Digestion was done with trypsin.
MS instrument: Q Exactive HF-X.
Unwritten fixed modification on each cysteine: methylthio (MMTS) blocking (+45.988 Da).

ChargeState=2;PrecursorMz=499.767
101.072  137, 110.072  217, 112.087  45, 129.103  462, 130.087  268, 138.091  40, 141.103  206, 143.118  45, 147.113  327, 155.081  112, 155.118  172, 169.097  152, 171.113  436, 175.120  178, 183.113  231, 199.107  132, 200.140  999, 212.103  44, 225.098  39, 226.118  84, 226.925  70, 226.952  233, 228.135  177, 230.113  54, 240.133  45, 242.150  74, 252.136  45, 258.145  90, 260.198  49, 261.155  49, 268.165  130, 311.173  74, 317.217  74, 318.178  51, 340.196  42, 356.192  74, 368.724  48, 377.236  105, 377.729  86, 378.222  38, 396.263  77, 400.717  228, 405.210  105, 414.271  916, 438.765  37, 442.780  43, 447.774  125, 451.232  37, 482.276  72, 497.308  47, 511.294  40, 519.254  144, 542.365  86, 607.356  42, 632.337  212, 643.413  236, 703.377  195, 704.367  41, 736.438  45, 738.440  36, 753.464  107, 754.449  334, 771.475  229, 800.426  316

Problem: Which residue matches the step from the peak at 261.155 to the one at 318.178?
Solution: The difference is 57.023, which corresponds to glycine (G), residue mass 57.021.

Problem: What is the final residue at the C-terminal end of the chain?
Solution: K = lysine.

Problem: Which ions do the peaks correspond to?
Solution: 129.103 [y1-H2O], 130.087 [y1-NH3], 147.113 [y1], 171.113 [a2], 199.107 [b2], 261.155 [y3], 268.165 [a3], 318.178 [y4], 400.717 [y9^2], 405.210 [y5], 519.254 [y6], 632.337 [y7], 703.377 [y8], 800.426 [y9]

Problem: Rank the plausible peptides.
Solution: PTPALNSGGGK (0.99)